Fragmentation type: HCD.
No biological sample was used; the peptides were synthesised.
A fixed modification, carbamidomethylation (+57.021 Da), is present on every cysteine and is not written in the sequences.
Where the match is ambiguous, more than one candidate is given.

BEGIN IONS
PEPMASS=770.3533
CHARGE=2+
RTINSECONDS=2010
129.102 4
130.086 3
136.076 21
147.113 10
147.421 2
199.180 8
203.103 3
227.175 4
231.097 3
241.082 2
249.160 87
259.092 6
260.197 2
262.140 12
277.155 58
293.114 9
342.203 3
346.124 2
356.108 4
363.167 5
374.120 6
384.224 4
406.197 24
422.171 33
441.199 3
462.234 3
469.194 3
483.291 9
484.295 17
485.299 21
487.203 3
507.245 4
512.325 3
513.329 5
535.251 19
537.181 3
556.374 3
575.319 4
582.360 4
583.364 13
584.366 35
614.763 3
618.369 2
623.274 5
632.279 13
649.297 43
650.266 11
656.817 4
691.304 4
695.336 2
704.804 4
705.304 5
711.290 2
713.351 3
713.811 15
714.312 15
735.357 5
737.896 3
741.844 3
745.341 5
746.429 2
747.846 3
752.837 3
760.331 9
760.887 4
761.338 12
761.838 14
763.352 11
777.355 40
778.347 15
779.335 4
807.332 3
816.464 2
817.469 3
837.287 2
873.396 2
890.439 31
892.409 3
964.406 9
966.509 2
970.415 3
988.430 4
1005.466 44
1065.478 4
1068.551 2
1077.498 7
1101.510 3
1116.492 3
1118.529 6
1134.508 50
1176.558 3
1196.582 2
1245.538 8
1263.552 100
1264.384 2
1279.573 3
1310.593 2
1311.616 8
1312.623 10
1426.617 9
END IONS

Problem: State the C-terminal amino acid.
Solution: Lysine, symbol K.

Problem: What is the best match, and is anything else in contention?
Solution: LYEEDLQNLCDK
ID confidence: 99%

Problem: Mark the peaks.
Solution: 147.113 y1 | 262.140 y2 | 422.171 y3 | 535.251 y4 | 649.297 y5 | 777.355 y6 | 890.439 y7 | 1134.508 y9 | 1263.552 y10 | 632.279 y10^2 | 1426.617 y11 | 713.811 y11^2 | 277.155 b2 | 406.197 b3 | 650.266 b5 | 763.352 b6 | 1118.529 b9 | 129.102 y1-H2O | 130.086 y1-NH3 | 760.331 y6-NH3 | 1116.492 y9-H2O | 1245.538 y10-H2O | 623.274 y10-H2O^2 | 704.804 y11-H2O^2 | 705.304 y11-NH3^2 | 745.341 b6-H2O | 873.396 b7-H2O | 988.430 b8-NH3 | 1101.510 b9-NH3 | 249.160 a2 | 735.357 a6 | 761.838 precursor-NH3^2 | 231.097 EE-CO internal | 241.082 EE-H2O internal | 259.092 EE internal | 293.114 YE internal | 356.108 EED-H2O internal | 374.120 EED internal | 487.203 EEDL internal | 537.181 YEED internal | 136.076 imm(Y) | 714.312 y11^2 iso1